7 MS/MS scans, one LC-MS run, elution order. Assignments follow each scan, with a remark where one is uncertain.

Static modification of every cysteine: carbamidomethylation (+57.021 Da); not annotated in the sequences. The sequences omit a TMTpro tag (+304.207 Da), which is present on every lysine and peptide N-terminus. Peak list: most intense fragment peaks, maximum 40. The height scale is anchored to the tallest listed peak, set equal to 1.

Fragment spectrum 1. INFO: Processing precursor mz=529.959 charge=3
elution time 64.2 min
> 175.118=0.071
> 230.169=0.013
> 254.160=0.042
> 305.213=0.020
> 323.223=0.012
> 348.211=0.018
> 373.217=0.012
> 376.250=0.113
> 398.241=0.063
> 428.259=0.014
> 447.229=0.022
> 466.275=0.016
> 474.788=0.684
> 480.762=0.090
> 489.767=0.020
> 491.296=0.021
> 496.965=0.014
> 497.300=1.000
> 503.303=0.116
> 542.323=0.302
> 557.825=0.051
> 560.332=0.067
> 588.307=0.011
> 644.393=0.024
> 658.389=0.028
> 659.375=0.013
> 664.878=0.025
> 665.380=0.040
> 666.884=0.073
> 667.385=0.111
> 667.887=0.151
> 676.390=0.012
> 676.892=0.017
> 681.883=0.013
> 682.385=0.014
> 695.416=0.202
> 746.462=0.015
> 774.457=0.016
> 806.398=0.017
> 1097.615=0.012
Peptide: APS[Phospho]PRPGIGPVR - 99%
Modified residues: phosphorylation on S3; Intensity explained: 76%
Peak annotations:
> 175.118=0.071 y1
> 230.169=0.013 unknown
> 254.160=0.042 internal PR
> 305.213=0.020 intact tag
> 323.223=0.012 unknown
> 348.211=0.018 y7++
> 373.217=0.012 unknown
> 376.250=0.113 b1
> 398.241=0.063 b5-H3PO4++
> 428.259=0.014 y4
> 447.229=0.022 b5++
> 466.275=0.016 y9-NH3++
> 474.788=0.684 y9++
> 480.762=0.090 unknown
> 489.767=0.020 unknown
> 491.296=0.021 unknown
> 496.965=0.014 unknown
> 497.300=1.000 precursor-H3PO4+++
> 503.303=0.116 unknown
> 542.323=0.302 b3-H3PO4
> 557.825=0.051 y11-H3PO4++
> 560.332=0.067 b9-H3PO4++
> 588.307=0.011 unknown
> 644.393=0.024 unknown
> 658.389=0.028 b11-H3PO4++
> 659.375=0.013 unknown
> 664.878=0.025 unknown
> 665.380=0.040 unknown
> 666.884=0.073 unknown
> 667.385=0.111 unknown
> 667.887=0.151 unknown
> 676.390=0.012 unknown
> 676.892=0.017 unknown
> 681.883=0.013 unknown
> 682.385=0.014 unknown
> 695.416=0.202 y7
> 746.462=0.015 unknown
> 774.457=0.016 unknown
> 806.398=0.017 unknown
> 1097.615=0.012 unknown

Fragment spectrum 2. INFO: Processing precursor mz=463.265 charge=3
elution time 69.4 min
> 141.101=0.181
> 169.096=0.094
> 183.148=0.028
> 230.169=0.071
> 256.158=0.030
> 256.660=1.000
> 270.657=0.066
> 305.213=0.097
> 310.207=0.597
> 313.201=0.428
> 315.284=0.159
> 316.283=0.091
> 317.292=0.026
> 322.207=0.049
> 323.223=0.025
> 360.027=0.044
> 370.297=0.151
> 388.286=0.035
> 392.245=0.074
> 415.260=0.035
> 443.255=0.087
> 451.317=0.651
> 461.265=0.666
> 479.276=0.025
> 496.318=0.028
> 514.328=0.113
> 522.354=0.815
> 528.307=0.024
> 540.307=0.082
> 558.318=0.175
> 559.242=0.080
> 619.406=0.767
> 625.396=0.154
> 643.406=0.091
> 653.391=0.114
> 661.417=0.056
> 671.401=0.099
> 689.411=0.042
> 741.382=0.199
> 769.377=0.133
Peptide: SS[Phospho]PLPAK - 98%
Modified residues: phosphorylation on S2; Intensity explained: 60%
Peak annotations:
> 141.101=0.181 internal PA-CO
> 169.096=0.094 internal PA
> 183.148=0.028 unknown
> 230.169=0.071 unknown
> 256.158=0.030 unknown
> 256.660=1.000 unknown
> 270.657=0.066 unknown
> 305.213=0.097 intact tag
> 310.207=0.597 y3++
> 313.201=0.428 unknown
> 315.284=0.159 unknown
> 316.283=0.091 unknown
> 317.292=0.026 unknown
> 322.207=0.049 unknown
> 323.223=0.025 unknown
> 360.027=0.044 unknown
> 370.297=0.151 unknown
> 388.286=0.035 unknown
> 392.245=0.074 b1
> 415.260=0.035 unknown
> 443.255=0.087 unknown
> 451.317=0.651 y1
> 461.265=0.666 b2-H3PO4
> 479.276=0.025 unknown
> 496.318=0.028 unknown
> 514.328=0.113 unknown
> 522.354=0.815 y2
> 528.307=0.024 unknown
> 540.307=0.082 unknown
> 558.318=0.175 b3-H3PO4
> 559.242=0.080 b2
> 619.406=0.767 y3
> 625.396=0.154 unknown
> 643.406=0.091 unknown
> 653.391=0.114 unknown
> 661.417=0.056 unknown
> 671.401=0.099 b4-H3PO4
> 689.411=0.042 unknown
> 741.382=0.199 a4
> 769.377=0.133 b4

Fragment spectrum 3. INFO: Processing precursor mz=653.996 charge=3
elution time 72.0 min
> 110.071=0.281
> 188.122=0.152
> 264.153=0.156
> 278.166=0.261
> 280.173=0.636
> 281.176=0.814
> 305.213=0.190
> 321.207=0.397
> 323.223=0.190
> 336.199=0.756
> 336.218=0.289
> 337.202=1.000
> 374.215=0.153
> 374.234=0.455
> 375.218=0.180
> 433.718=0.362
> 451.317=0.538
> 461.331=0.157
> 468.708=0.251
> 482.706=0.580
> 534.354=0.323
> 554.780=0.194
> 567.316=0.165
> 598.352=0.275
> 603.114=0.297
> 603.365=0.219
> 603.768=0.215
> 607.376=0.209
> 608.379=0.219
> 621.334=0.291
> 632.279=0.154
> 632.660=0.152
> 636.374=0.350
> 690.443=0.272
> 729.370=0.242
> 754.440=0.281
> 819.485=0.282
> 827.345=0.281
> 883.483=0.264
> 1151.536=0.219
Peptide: S[Phospho]PEEHLEGVM[Oxidation]K - 98%
Modified residues: phosphorylation on S1 and oxidation on M10; Intensity explained: 42%
Peak annotations:
> 110.071=0.281 imm. H
> 188.122=0.152 unknown
> 264.153=0.156 unknown
> 278.166=0.261 unknown
> 280.173=0.636 unknown
> 281.176=0.814 unknown
> 305.213=0.190 intact tag
> 321.207=0.397 unknown
> 323.223=0.190 unknown
> 336.199=0.756 unknown
> 336.218=0.289 unknown
> 337.202=1.000 unknown
> 374.215=0.153 unknown
> 374.234=0.455 unknown
> 375.218=0.180 unknown
> 433.718=0.362 b5-H3PO4++
> 451.317=0.538 y1
> 461.331=0.157 unknown
> 468.708=0.251 unknown
> 482.706=0.580 b5++
> 534.354=0.323 y2-CH4SO
> 554.780=0.194 b7-H3PO4++
> 567.316=0.165 y7++
> 598.352=0.275 y2
> 603.114=0.297 unknown
> 603.365=0.219 unknown
> 603.768=0.215 b7++
> 607.376=0.209 unknown
> 608.379=0.219 unknown
> 621.334=0.291 precursor-H3PO4+++
> 632.279=0.154 b8++
> 632.660=0.152 precursor-CH4SO+++
> 636.374=0.350 unknown
> 690.443=0.272 y4-CH4SO
> 729.370=0.242 b4-H3PO4
> 754.440=0.281 y4
> 819.485=0.282 y5-CH4SO
> 827.345=0.281 b4
> 883.483=0.264 y5
> 1151.536=0.219 unknown

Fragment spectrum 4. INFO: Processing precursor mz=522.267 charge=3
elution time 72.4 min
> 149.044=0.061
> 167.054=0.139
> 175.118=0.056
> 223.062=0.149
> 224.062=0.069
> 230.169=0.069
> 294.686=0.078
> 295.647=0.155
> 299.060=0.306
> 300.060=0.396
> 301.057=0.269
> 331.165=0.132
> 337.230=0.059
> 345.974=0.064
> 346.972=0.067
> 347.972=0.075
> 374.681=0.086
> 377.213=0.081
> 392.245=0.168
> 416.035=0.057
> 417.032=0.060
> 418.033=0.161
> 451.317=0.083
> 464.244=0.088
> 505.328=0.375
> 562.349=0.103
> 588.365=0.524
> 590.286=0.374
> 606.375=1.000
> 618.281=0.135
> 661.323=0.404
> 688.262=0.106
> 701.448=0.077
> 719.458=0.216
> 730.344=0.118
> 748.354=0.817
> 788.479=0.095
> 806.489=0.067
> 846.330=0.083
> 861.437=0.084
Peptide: SLTISAS[Phospho]GSTTR - 80%; or SLTISASGS[Phospho]TTR - 15%
Localization is not certain.
Peak annotations for the first candidate:
> 149.044=0.061 unknown
> 167.054=0.139 unknown
> 175.118=0.056 y1
> 223.062=0.149 unknown
> 224.062=0.069 unknown
> 230.169=0.069 unknown
> 294.686=0.078 unknown
> 295.647=0.155 y6-H3PO4++
> 299.060=0.306 unknown
> 300.060=0.396 unknown
> 301.057=0.269 unknown
> 331.165=0.132 y7-H3PO4++
> 337.230=0.059 unknown
> 345.974=0.064 unknown
> 346.972=0.067 unknown
> 347.972=0.075 unknown
> 374.681=0.086 y8-H3PO4++
> 377.213=0.081 y3
> 392.245=0.168 b1
> 416.035=0.057 unknown
> 417.032=0.060 unknown
> 418.033=0.161 unknown
> 451.317=0.083 unknown
> 464.244=0.088 y4
> 505.328=0.375 b2
> 562.349=0.103 unknown
> 588.365=0.524 b3-H2O
> 590.286=0.374 y6-H3PO4
> 606.375=1.000 b3
> 618.281=0.135 unknown
> 661.323=0.404 y7-H3PO4
> 688.262=0.106 y6
> 701.448=0.077 b4-H2O
> 719.458=0.216 b4
> 730.344=0.118 unknown
> 748.354=0.817 y8-H3PO4
> 788.479=0.095 b5-H2O
> 806.489=0.067 b5
> 846.330=0.083 y8
> 861.437=0.084 y9-H3PO4

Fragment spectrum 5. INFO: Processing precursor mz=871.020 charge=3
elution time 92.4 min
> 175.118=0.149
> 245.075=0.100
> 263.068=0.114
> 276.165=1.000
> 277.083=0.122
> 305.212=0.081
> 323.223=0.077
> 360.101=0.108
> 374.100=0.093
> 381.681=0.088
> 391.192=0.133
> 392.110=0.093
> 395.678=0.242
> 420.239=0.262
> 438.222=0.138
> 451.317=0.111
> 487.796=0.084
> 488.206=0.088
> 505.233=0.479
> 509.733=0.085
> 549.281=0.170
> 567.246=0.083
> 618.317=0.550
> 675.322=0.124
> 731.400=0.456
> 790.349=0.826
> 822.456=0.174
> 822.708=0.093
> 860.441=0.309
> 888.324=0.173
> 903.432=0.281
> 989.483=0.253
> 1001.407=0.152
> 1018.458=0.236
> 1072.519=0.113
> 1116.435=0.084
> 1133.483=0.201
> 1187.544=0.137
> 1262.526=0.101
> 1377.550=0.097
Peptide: DEGS[Phospho]DIDDEDM[Oxidation]EELLNDTR - 98%
Modified residues: phosphorylation on S4 and oxidation on M11; Intensity explained: 86%
Peak annotations:
> 175.118=0.149 y1
> 245.075=0.100 internal DE
> 263.068=0.114 internal DM[Oxidation]
> 276.165=1.000 y2
> 277.083=0.122 internal M[Oxidation]E
> 305.212=0.081 intact tag
> 323.223=0.077 unknown
> 360.101=0.108 internal DDE
> 374.100=0.093 internal EDM[Oxidation]-H2O
> 381.681=0.088 unknown
> 391.192=0.133 y3
> 392.110=0.093 internal EDM[Oxidation]
> 395.678=0.242 unknown
> 420.239=0.262 b1
> 438.222=0.138 unknown
> 451.317=0.111 unknown
> 487.796=0.084 unknown
> 488.206=0.088 y4-NH3
> 505.233=0.479 y4
> 509.733=0.085 unknown
> 549.281=0.170 b2
> 567.246=0.083 unknown
> 618.317=0.550 y5
> 675.322=0.124 b4-H3PO4
> 731.400=0.456 y6
> 790.349=0.826 b5-H3PO4
> 822.456=0.174 unknown
> 822.708=0.093 unknown
> 860.441=0.309 y7
> 888.324=0.173 b5
> 903.432=0.281 b6-H3PO4
> 989.483=0.253 y8
> 1001.407=0.152 b6
> 1018.458=0.236 b7-H3PO4
> 1072.519=0.113 y9-CH4SO
> 1116.435=0.084 b7
> 1133.483=0.201 b8-H3PO4
> 1187.544=0.137 y10-CH4SO
> 1262.526=0.101 b9-H3PO4
> 1377.550=0.097 b10-H3PO4

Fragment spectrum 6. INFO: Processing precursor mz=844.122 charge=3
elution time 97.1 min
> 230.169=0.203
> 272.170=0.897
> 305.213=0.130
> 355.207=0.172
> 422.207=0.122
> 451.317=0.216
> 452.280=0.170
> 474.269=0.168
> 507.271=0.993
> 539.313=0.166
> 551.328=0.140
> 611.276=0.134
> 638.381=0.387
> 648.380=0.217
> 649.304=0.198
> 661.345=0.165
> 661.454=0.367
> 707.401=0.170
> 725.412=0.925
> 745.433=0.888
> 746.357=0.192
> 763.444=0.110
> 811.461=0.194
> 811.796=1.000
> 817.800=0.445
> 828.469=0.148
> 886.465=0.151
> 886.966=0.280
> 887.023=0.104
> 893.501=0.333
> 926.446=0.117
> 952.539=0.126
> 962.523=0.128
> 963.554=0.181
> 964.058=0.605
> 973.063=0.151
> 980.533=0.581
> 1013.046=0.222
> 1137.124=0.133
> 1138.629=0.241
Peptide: SDPGPPTEIPGPRPS[Phospho]PLK - 80%
Peak annotations:
> 230.169=0.203 unknown
> 272.170=0.897 unknown
> 305.213=0.130 intact tag
> 355.207=0.172 unknown
> 422.207=0.122 unknown
> 451.317=0.216 y1
> 452.280=0.170 unknown
> 474.269=0.168 unknown
> 507.271=0.993 b2
> 539.313=0.166 unknown
> 551.328=0.140 unknown
> 611.276=0.134 unknown
> 638.381=0.387 unknown
> 648.380=0.217 unknown
> 649.304=0.198 unknown
> 661.345=0.165 b4
> 661.454=0.367 y3
> 707.401=0.170 unknown
> 725.412=0.925 unknown
> 745.433=0.888 unknown
> 746.357=0.192 unknown
> 763.444=0.110 unknown
> 811.461=0.194 precursor-H3PO4+++
> 811.796=1.000 unknown
> 817.800=0.445 unknown
> 828.469=0.148 unknown
> 886.465=0.151 b15-H3PO4++
> 886.966=0.280 b15-H3PO4++ iso1
> 887.023=0.104 unknown
> 893.501=0.333 unknown
> 926.446=0.117 b15-H2O++
> 952.539=0.126 unknown
> 962.523=0.128 unknown
> 963.554=0.181 y16-H3PO4++
> 964.058=0.605 unknown
> 973.063=0.151 unknown
> 980.533=0.581 unknown
> 1013.046=0.222 unknown
> 1137.124=0.133 unknown
> 1138.629=0.241 unknown

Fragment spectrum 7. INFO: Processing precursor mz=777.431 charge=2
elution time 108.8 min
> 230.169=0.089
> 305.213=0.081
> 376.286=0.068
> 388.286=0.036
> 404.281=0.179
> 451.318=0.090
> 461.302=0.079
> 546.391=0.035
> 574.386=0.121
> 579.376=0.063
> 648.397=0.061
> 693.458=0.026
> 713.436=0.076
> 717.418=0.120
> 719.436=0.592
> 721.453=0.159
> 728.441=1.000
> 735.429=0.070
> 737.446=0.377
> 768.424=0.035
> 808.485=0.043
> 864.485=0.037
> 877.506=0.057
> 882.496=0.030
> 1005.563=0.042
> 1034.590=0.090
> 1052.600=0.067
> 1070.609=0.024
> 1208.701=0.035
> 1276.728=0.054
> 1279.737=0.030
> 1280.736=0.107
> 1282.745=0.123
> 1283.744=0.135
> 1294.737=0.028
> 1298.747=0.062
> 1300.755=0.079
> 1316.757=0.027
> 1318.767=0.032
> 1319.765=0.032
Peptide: VGLFSS[Phospho]QK - 98%
Modified residues: phosphorylation on S6; Intensity explained: 51%
Peak annotations:
> 230.169=0.089 unknown
> 305.213=0.081 intact tag
> 376.286=0.068 a1
> 388.286=0.036 unknown
> 404.281=0.179 b1
> 451.318=0.090 y1
> 461.302=0.079 b2
> 546.391=0.035 a3
> 574.386=0.121 b3
> 579.376=0.063 y2
> 648.397=0.061 y3-H3PO4
> 693.458=0.026 a4
> 713.436=0.076 unknown
> 717.418=0.120 unknown
> 719.436=0.592 unknown
> 721.453=0.159 b4
> 728.441=1.000 precursor-H3PO4++
> 735.429=0.070 y4-H3PO4
> 737.446=0.377 unknown
> 768.424=0.035 precursor-H2O++
> 808.485=0.043 b5
> 864.485=0.037 unknown
> 877.506=0.057 b6-H3PO4
> 882.496=0.030 y5-H3PO4
> 1005.563=0.042 b7-H3PO4
> 1034.590=0.090 unknown
> 1052.600=0.067 y7-H3PO4
> 1070.609=0.024 unknown
> 1208.701=0.035 unknown
> 1276.728=0.054 unknown
> 1279.737=0.030 unknown
> 1280.736=0.107 unknown
> 1282.745=0.123 unknown
> 1283.744=0.135 unknown
> 1294.737=0.028 unknown
> 1298.747=0.062 unknown
> 1300.755=0.079 unknown
> 1316.757=0.027 unknown
> 1318.767=0.032 unknown
> 1319.765=0.032 unknown

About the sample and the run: Conditions of this sample: fraction: 1. enzyme=trypsin. Fragmentation was carried out by HCD.